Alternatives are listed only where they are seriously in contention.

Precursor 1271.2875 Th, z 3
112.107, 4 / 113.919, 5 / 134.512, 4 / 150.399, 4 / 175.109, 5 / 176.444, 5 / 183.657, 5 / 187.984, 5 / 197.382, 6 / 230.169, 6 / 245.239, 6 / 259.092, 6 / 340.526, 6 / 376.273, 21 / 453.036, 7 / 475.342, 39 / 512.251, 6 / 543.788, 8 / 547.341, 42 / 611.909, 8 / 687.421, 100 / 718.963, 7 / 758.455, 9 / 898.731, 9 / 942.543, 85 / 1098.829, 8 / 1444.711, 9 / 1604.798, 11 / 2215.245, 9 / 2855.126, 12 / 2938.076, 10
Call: (+229.16)-IGFPETTEEELEEIASENSDC(+57.02)IFPSAPDVK(+229.16)
Confidence: possible, 60%
Peak annotations: 376.273 -> y_1; 475.342 -> y_2; 687.421 -> y_4; 758.455 -> y_5; 942.543 -> y_7; 547.341 -> b_3; 259.092 -> internal EE; 230.169 -> tag ion

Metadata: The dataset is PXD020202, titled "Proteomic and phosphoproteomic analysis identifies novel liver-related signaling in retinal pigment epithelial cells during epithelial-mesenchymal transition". Species: Homo sapiens. Sample conditions: strain: hiPSC-derived retinal pigment epithelium (from IMR-90 fibroblast iPSCs); material: cells. Proteins were digested with trypsin. Run on Q Exactive. Multiply charged fragments may be listed at their singly charged m/z, since the data were charge-deconvoluted.